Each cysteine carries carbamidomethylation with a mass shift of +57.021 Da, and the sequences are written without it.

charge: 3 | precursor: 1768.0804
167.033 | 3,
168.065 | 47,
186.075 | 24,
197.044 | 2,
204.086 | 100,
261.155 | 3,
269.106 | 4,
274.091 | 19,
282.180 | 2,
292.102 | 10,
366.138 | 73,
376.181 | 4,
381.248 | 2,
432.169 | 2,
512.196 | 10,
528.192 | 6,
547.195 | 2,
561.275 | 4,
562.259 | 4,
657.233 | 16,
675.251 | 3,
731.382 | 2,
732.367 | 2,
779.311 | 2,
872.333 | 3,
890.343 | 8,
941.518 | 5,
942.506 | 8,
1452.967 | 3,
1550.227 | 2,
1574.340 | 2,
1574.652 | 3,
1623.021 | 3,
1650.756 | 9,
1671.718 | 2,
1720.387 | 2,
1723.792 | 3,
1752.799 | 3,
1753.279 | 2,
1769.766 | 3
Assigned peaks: none made
Putative IDs: no reliable match
Precursor neutral mass: 5301.219 Da

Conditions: Proteins were proteolysed with trypsin. Fragmentation type: HCD.